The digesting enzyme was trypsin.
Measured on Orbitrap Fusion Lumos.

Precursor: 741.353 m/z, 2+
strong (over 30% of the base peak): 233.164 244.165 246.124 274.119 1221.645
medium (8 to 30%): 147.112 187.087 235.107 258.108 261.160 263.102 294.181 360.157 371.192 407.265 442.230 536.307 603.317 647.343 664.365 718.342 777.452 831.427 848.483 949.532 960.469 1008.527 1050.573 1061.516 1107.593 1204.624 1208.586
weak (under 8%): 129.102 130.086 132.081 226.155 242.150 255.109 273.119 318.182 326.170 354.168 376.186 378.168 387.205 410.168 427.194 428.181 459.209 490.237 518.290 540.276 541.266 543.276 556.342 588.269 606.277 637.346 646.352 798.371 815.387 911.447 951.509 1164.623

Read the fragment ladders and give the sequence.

Precursor m/z 741.353, charge 2+, neutral mass 1480.691 Da.

The y series goes from the C-terminus, and its starting value is water plus a proton (19.018):
y1 147.112: +128.094 = K
y2 244.165: +97.053 = P
y4 490.237: +246.072 = a gap that fits D + M (order open)
y5 603.317: +113.080 = L/I
y6 718.342: +115.025 = D
y7 831.427: +113.085 = L/I
y8 960.469: +129.042 = E
y9 1061.516: +101.047 = T
y10 1208.586: +147.070 = F
From the final y ion to the full peptide (MH+): 273.11 = a gap that fits C(+57.02) + L/I, or S + W (order open)

So far the sequence reads <273.11>FTELDL<246.072>PK, with masses in place of the unread parts. L is written for L/I.

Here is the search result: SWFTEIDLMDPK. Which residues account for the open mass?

SW accounts for the 273.11 gap (calc. 273.111).
MD accounts for the 246.072 gap (calc. 246.067).
Whole peptide: calculated 1480.691 Da, measured 1480.691.

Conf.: confident, 99%
Assignments:
244.165,y_2
246.124,a_2
274.119,b_2
1061.516,y_9
1208.586,y_10
147.112,y_1
718.342,y_6
960.469,y_8
603.317,y_5
831.427,y_7
360.157,int(DLM)
129.102,y_1-H2O
459.209,int(TEID)
490.237,y_4
226.155,y_2-H2O
130.086,y_1-NH3
378.168,int(FTE)